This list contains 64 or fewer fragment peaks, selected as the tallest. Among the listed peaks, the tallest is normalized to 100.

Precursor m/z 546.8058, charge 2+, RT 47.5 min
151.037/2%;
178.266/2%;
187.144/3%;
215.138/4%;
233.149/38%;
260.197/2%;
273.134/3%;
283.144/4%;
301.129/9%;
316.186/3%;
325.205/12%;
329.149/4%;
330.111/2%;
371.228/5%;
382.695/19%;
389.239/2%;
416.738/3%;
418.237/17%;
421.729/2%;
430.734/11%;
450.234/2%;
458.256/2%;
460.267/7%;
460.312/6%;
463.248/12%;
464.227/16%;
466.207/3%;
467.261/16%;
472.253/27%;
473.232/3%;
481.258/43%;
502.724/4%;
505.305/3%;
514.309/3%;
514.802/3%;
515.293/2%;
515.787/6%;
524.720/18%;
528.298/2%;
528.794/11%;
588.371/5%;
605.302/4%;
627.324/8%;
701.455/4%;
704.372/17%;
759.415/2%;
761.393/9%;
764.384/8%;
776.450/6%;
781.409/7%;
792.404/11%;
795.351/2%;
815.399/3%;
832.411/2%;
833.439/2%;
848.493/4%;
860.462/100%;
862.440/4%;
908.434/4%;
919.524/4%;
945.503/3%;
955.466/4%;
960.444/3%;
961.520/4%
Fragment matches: 215.138 [y2-18], 233.149 [y2], 371.228 [y4-18], 389.239 [y4], 421.729 [b8-18^2], 430.734 [b8^2], 472.253 [b9-18^2], 481.258 [b9^2], 605.302 [b5], 704.372 [b6], 761.393 [b7], 860.462 [b8]
Matches: {"TPRSYVGVTL": "99%"}
PTMs: none
Chemical formula: C49H81N13O15
Cleavages seen: 5 of 9
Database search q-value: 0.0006
Neutral mass: 1091.597 Da
Probably co-isolated: ATAM[Oxidation]LQSLLK (2+), giving 260.197 [y2], 460.312 [y4], 588.371 [y5], 701.455 [y6], 848.493 [y7], 919.524 [y8], 945.503 [b9]

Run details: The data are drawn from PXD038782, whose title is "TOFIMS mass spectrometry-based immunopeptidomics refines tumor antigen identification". The sample under study is from Homo sapiens. Sample details: extract: HLA ligand immunoaffinity purification; method: Orbitrap Fusion Lumos DDA. The peptides were measured without protease digestion. Method used for fragmentation: CID.